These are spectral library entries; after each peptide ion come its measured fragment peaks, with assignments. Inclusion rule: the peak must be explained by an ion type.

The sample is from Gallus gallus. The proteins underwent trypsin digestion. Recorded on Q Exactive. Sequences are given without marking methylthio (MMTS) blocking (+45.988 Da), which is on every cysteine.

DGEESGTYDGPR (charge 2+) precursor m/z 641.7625
102.055 53 = immonium E
136.076 5 = immonium Y
145.061 17 = a_2+
159.077 5 = internal GT
173.056 43 = b_2+
175.118 8 = y_1+
187.072 17 = internal GE
231.097 4 = internal EE-CO
241.082 13 = internal EE-H2O
259.092 12 = internal EE
272.172 4 = y_2+
274.103 10 = a_3+
284.088 14 = b_3-H2O+
302.098 36 = b_3+
312.166 7 = y_3-NH3+
316.114 6 = internal GEE
329.193 99 = y_3+
413.130 4 = b_4-H2O+
431.141 6 = b_4+
444.221 17 = y_4+
607.284 24 = y_5+
708.331 16 = y_6+
747.342 6 = y_7-H2O+
765.352 60 = y_7+
834.373 10 = y_8-H2O+
852.384 100 = y_8+
963.416 16 = y_9-H2O+
981.427 54 = y_9+
Match probability: 99%

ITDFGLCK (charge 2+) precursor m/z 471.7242
120.081 100 = immonium F
129.101 50 = y_1-H2O+
147.113 40 = y_1+
187.144 72 = a_2+
197.128 22 = b_2-H2O+
215.139 38 = b_2+
296.109 62 = y_2+
320.124 50 = internal DFG
421.173 16 = internal TDFG
459.228 20 = b_4-H2O+
466.216 38 = y_4+
613.286 69 = y_5+
728.307 45 = y_6+
829.352 54 = y_7+
Match probability: 85%
Also possible: LTDFGLCK (prob. 15%)

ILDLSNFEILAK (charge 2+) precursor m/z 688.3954
102.054 19 = immonium E
120.081 100 = immonium F
147.113 52 = y_1+
201.122 64 = y_2-NH3+
218.150 28 = y_2+
227.173 44 = b_2+
331.233 20 = y_3+
342.202 74 = b_3+
391.161 14 = internal NFE
444.317 16 = y_4+
921.493 39 = y_8+
1149.617 61 = y_10+
Match probability: 99%

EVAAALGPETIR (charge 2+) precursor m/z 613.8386
102.055 19 = a_1+
175.117 38 = y_1+
229.115 38 = b_2+
282.149 31 = b_3-H2O+
300.157 17 = b_3+
353.182 24 = b_4-H2O+
672.368 100 = y_6+
785.452 58 = y_7+
856.488 48 = y_8+
927.523 31 = y_9+
998.565 49 = y_10+
Match probability: 99%